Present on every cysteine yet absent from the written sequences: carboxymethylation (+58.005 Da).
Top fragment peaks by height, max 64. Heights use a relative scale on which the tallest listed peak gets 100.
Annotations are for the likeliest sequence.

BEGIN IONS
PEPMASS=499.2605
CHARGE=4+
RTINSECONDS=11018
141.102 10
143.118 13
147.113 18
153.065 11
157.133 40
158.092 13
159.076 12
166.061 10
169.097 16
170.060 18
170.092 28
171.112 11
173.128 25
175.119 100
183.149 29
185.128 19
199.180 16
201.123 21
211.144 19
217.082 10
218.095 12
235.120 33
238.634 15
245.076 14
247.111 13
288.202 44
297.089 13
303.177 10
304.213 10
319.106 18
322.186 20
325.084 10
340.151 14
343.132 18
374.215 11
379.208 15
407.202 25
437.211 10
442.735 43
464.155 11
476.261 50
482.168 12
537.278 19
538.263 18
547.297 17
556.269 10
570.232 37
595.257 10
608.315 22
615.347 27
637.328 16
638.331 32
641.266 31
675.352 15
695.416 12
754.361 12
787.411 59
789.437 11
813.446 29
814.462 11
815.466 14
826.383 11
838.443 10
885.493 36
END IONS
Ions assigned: {"175.119": "y1", "322.186": "y2", "379.208": "y3", "476.261": "y4", "238.634": "y4(2+)", "547.297": "y5", "675.352": "y6", "885.493": "y8", "158.092": "y1-NH3", "218.095": "a2"}
Best candidate: NMPHTELGTKPLQAPGFR
ID confidence: 90%
Modified residues: none
Monoisotopic mass: 1993.0204 Da
Matched intensity: 22%
Cleavages seen: 7 of 17
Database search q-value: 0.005
From protein: Membrane-associated guanylate kinase, WW and PDZ domain-containing protein 2 (MAGI2, A0A2R8MG47)
Location: 391-408
Termini: one end was not made by the enzyme
Order taken from the database: N1-K10, P11-L12

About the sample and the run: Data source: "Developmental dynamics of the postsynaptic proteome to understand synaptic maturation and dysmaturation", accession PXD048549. Organisms in this study: Callithrix jacchus and Mus musculus. The sample: health: normal; time: adult; extract: postsynaptic density fraction. Protease for the digest: trypsin. Setup: Q Exactive HF-X, HCD.